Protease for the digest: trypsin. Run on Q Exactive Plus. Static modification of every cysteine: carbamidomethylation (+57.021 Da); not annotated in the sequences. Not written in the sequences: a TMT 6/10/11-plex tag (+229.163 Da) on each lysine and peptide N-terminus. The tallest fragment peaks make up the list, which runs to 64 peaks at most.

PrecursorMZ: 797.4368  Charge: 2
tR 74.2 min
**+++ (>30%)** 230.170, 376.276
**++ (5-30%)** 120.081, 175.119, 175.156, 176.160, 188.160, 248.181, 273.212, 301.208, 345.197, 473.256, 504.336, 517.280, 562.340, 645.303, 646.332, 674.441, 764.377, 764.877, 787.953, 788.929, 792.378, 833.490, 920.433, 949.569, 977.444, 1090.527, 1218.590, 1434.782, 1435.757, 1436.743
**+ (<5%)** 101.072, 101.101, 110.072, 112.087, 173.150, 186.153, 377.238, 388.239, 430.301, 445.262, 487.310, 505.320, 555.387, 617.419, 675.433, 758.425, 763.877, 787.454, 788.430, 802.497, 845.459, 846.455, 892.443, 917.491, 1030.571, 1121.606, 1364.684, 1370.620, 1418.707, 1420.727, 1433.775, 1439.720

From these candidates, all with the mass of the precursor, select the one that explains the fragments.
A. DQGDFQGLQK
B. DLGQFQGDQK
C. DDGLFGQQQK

It is A, DQGDFQGLQK.

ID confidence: almost certain
Peak labels:
230.170: whole tag
376.276: y1
645.303: b4
345.197: b1
764.377: a5
504.336: y2
674.441: y4
949.569: y6
788.929: parent-NH3^2
920.433: b6
977.444: b7
792.378: b5
473.256: b2
1090.527: b8
120.081: immonium F
1218.590: b9
101.072: immonium Q
892.443: a6
788.430: parent-H2O^2
445.262: a2
487.310: y2-NH3
617.419: y3
1121.606: y8
802.497: y5